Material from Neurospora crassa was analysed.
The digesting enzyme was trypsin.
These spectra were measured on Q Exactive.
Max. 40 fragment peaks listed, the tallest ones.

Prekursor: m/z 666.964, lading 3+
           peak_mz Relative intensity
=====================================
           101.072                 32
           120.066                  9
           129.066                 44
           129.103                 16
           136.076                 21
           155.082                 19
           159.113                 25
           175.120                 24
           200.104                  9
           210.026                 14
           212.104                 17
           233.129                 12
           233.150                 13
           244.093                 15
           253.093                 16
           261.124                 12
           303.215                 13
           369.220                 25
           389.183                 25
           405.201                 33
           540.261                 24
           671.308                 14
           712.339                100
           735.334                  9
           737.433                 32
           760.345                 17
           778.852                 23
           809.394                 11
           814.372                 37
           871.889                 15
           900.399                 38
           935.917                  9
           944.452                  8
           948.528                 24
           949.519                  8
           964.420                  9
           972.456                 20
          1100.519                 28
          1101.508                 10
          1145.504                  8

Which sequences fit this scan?
- AGAGDASQFDRYPEETER	firm

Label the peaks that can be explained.
101.072: a2
129.066: b2
136.076: Y immonium
175.120: y1
200.104: b3
244.093: internal AGD
540.261: y8 2+
671.308: y10 2+
735.334: y11 2+
760.345: y6
778.852: y12 2+
814.372: y13 2+
871.889: y14 2+
900.399: y15 2+
935.917: y16 2+
964.420: y17 2+

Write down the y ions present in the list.
y1, y6, y8, y10, y11, y12, y13, y14, y15, y16 and y17.

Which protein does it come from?
cAMP-dependent protein kinase (pkac-1, Q3Y3Z2), residues 503 to 520.

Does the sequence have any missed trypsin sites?
Number missed: 1, directly after R11.

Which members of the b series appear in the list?
b2 and b3.